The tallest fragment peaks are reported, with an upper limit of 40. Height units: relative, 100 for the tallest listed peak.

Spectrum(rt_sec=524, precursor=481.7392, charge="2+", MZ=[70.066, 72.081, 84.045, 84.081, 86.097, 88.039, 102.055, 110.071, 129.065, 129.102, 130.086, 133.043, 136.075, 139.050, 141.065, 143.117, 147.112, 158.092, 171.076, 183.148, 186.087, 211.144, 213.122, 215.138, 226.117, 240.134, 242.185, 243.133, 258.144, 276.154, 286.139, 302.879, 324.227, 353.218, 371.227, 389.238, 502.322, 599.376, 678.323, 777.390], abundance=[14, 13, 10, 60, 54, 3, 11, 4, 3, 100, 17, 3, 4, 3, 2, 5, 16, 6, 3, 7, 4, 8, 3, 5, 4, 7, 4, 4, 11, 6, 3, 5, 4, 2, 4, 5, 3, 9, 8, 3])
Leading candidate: QRLEC(cam)EK
Est. probability: 20%
Alternatives: NAVGVSM(diox)PR [15%]
Neutral mass: 961.464 Da
Assigned peaks for the first candidate:
m/z 147.112: y1
m/z 276.154: y2
m/z 678.323: y5
m/z 129.102: y1-H2O
m/z 130.086: y1-NH3
m/z 258.144: y2-H2O
m/z 84.045: immonium E-H2O
m/z 84.081: immonium K-NH3
m/z 86.097: immonium L/I
m/z 102.055: immonium E
m/z 133.043: immonium C(cam)

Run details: Material from Mus musculus was analysed. Conditions of this sample: treatment: anti-MCCA antibody pull-down. Enzyme: trypsin. Fragmentation was carried out by HCD, with Q Exactive as the instrument.